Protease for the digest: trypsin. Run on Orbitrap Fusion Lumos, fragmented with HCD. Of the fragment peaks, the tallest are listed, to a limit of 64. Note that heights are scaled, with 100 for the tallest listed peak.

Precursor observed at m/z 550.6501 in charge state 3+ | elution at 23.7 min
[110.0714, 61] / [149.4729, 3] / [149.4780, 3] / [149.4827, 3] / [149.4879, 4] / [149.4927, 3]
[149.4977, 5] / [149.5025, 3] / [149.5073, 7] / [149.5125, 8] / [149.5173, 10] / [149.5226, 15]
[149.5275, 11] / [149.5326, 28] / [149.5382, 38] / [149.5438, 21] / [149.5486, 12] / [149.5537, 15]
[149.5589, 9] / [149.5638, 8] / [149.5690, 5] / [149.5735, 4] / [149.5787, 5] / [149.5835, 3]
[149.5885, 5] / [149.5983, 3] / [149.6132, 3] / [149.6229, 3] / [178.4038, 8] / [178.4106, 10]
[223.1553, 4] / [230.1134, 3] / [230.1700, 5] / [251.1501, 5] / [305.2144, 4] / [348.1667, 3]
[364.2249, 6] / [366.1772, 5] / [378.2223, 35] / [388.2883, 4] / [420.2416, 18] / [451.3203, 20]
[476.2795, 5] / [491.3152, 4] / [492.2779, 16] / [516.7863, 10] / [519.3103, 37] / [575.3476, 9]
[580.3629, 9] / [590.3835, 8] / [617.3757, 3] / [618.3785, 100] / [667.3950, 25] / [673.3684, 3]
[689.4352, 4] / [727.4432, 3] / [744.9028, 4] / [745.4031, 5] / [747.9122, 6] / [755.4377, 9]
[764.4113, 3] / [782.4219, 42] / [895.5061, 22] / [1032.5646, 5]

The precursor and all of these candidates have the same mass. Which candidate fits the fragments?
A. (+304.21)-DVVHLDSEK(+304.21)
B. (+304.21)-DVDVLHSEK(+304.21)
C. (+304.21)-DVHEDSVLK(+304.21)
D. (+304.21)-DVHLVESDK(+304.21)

(A)

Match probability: 0.99
Explained peaks:
- 110.0714: imm H
- 223.1553: internal HL-28
- 251.1501: internal HL
- 305.2144: tag ion
- 366.1772: internal HLD
- 378.2223: b_4^2+
- 420.2416: b_1
- 451.3203: y_1
- 491.3152: a_2
- 492.2779: b_6^2+
- 516.7863: y_6^2+
- 519.3103: b_2
- 580.3629: y_2
- 590.3835: a_3
- 618.3785: b_3
- 667.3950: y_3
- 727.4432: a_4
- 755.4377: b_4
- 764.4113: y_4-18
- 782.4219: y_4
- 895.5061: y_5
- 1032.5646: y_6